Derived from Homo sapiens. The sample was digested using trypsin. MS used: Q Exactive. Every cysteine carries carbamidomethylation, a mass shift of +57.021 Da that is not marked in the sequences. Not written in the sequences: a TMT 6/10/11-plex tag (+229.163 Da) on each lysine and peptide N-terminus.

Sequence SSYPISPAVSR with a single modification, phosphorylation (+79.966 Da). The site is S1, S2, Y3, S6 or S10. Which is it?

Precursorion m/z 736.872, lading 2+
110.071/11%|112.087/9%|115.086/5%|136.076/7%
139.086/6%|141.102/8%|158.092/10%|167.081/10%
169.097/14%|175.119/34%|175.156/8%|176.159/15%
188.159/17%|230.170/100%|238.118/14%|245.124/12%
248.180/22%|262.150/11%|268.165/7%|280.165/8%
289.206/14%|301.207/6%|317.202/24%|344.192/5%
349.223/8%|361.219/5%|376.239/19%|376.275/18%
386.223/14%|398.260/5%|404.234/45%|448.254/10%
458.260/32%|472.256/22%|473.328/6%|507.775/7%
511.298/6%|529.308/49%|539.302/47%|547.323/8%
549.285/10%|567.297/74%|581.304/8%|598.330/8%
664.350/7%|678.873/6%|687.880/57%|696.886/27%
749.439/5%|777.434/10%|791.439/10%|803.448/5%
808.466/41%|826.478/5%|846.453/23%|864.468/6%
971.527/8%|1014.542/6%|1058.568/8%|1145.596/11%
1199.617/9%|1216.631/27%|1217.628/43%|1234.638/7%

The residue carrying it is S6: SSYPIS(+79.97)PAVSR. Agreement with b3 at 567.297, b4 at 664.350 and b5 at 777.434 is found for S6 but not for Y3. There is a fit between b2 at 404.234, b3 at 567.297 and b5 at 777.434 and S6, and none between b2 at 404.234, b3 at 567.297 and b5 at 777.434 and S2. Judged by y2 at 262.150, y3 at 361.219 and y5 at 529.308, the fit is to S6 and not to S10.

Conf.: 99%
Assigned peaks: 175.119 = y1 | 262.150 = y2 | 361.219 = y3 | 529.308 = y5 | 317.202 = b1 | 404.234 = b2 | 567.297 = b3 | 664.350 = b4 | 777.434 = b5 | 158.092 = y1-NH3 | 245.124 = y2-NH3 | 344.192 = y3-NH3 | 511.298 = y5-H2O | 598.330 = y6-H3PO4 | 808.466 = y8-H3PO4 | 971.527 = y9-H3PO4 | 1058.568 = y10-H3PO4 | 386.223 = b2-H2O | 549.285 = b3-H2O | 846.453 = b6-H3PO4 | 1014.542 = b8-H3PO4 | 289.206 = a1 | 376.239 = a2 | 539.302 = a3 | 749.439 = a5 | 687.880 = precursor-H3PO4 2+ | 141.102 = internal PA-CO | 169.097 = internal PA | 268.165 = internal PAV | 112.087 = imm R-NH3 | 136.076 = imm Y | 230.170 = intact tag